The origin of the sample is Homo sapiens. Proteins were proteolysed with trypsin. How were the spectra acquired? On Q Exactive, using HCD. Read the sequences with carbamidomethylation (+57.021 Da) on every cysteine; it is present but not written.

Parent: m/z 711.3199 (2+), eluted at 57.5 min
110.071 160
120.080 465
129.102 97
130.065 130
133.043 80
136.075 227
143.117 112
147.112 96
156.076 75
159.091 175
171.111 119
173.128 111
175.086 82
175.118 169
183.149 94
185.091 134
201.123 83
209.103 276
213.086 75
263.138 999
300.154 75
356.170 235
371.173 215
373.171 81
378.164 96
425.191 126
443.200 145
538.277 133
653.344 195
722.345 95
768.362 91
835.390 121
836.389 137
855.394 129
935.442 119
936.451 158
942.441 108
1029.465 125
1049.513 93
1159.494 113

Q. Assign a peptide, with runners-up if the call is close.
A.
1) GSFTSSSN[Deamidated]FMSIR: confident, 99%

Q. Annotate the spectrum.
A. 175.118 [y1]; 653.344 [y5]; 768.362 [y6]; 855.394 [y7]; 942.441 [y8]; 1029.465 [y9]; 120.080 [immonium F]

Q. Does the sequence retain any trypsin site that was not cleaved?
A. There are none.

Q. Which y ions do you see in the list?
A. y1, y5, y6, y7, y8 and y9.

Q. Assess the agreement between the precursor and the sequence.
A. The m/z calculates to 711.3219, so the error is -2.8 ppm.

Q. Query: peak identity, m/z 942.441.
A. m/z 942.441 is due to y8, that is, the last 8 residues (SSNFMSIR), charge 1+.